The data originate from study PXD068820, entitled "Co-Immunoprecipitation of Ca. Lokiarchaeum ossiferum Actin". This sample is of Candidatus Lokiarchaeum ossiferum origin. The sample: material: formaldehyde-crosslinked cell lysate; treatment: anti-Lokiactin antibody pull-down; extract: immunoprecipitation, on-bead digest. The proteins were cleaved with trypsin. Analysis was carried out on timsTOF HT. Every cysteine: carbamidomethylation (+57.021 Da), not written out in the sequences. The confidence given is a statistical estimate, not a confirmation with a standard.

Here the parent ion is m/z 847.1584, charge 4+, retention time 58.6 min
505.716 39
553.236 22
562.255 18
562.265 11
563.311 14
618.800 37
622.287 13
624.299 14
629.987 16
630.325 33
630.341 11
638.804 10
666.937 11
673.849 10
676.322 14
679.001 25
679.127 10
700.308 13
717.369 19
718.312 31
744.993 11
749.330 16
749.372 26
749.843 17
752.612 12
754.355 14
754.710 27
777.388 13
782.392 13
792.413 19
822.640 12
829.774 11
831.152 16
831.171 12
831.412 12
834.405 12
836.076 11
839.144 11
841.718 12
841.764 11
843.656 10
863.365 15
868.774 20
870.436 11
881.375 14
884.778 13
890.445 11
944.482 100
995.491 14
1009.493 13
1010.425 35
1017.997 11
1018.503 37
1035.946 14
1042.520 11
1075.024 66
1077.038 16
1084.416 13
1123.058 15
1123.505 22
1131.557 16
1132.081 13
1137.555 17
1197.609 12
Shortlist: {"EQQNAFYEILNM(+15.99)PNLNEEQ(+0.98)RNGFIQSLK as its M+1 isotope": "likely, 80%", "EQQNAFYEILN(+0.98)M(+15.99)PNLNEEQRN(+0.98)GFIQSLK": "long shot, 5%", "none of these": "long shot, 15%"}
Taxon: Staphylococcus aureus | Neutral mass: 3384.604 Da (M+1 peak)
Annotation for the leading candidate: 553.24 b5-H2O; 629.99 y16+++; 630.33 y16+++ iso1; 679.00 y17+++; 700.31 b6-H2O; 718.31 b6; 754.71 y19+++; 782.39 y13++; 792.41 y20+++; 863.37 b7-H2O; 881.38 b7; 944.48 y16++; 1009.49 y17-NH3++; 1010.43 b8; 1018.00 y17++; 1018.50 y17++ iso1; 1075.02 y18++; 1123.06 y19-NH3++; 1123.51 b9; 1131.56 y19++